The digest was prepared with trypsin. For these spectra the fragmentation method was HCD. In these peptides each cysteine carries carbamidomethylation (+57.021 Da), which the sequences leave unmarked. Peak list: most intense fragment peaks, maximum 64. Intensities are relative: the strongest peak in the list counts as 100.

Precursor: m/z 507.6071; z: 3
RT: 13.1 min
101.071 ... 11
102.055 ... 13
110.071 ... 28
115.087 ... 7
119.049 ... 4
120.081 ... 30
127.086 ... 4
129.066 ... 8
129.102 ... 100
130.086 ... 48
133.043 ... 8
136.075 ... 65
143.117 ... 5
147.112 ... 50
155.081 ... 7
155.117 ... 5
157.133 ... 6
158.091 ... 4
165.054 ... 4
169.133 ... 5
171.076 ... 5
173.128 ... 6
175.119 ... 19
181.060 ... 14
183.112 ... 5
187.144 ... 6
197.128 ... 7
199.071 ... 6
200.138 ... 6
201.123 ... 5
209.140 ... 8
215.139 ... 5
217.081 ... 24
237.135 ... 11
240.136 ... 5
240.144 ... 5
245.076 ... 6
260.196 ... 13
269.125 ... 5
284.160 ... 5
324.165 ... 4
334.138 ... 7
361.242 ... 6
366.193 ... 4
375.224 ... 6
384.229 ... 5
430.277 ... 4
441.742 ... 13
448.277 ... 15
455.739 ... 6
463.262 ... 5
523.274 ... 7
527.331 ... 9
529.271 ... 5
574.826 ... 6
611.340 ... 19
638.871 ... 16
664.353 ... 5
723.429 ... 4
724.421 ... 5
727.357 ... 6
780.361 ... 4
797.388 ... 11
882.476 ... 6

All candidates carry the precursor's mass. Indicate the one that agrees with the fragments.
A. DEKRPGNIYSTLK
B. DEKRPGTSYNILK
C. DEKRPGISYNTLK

Answer: A

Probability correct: 0.99
Assignments: 102.055 immonium E | 129.102 y1-H2O+ | 130.086 y1-NH3+ | 136.075 immonium Y | 147.112 y1+ | 217.081 a2+ | 245.076 b2+ | 260.196 y2+ | 269.125 int(PGN) | 361.242 y3+ | 448.277 y4+ | 455.739 b8++ | 529.271 b4+ | 574.826 y10++ | 611.340 y5+ | 638.871 y11++ | 724.421 y6+ | 780.361 b7-NH3+ | 797.388 b7+